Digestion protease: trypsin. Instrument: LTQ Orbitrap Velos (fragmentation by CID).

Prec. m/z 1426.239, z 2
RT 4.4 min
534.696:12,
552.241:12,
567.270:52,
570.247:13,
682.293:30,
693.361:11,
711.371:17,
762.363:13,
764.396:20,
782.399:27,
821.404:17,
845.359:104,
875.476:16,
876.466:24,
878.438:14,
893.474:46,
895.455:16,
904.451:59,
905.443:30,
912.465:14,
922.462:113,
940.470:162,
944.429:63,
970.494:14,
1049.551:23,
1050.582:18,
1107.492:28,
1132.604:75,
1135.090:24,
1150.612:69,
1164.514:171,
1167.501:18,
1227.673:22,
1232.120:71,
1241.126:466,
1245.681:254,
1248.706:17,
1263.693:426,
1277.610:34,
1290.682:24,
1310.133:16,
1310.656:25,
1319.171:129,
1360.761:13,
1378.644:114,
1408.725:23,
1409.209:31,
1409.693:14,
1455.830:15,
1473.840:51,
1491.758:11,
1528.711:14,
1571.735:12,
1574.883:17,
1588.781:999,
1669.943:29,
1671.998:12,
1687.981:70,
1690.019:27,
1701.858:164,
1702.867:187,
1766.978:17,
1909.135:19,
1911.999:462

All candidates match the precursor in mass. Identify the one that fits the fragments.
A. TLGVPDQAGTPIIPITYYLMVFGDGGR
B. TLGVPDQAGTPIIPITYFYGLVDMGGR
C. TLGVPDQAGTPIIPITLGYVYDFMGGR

Answer: C
The b and y ions that match come to 18 for A, 18 for B and 24 for C.

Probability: 0.99
Annotated peaks: y5 (567.270), y6 (682.293), y7 (845.359), y8 (944.429), y9 (1107.492), y10 (1164.514), y11 (1277.610), y12 (1378.644), y14 (1588.781), y15 (1701.858), y17 (1911.999), y21(2+) (1135.090), y23(2+) (1241.126), y24(2+) (1290.682), y25(2+) (1319.171), b7 (711.371), b8 (782.399), b10 (940.470), b12 (1150.612), b13 (1263.693), b14 (1360.761), b15 (1473.840), b16 (1574.883), b17 (1687.981), y14-NH3 (1571.735), y23-H2O(2+) (1232.120), y25-NH3(2+) (1310.656), b7-H2O (693.361), b8-H2O (764.396), b9-H2O (821.404), b10-H2O (922.462), b12-H2O (1132.604), b13-H2O (1245.681), b15-H2O (1455.830), b17-H2O (1669.943), y15 isotope (1702.867)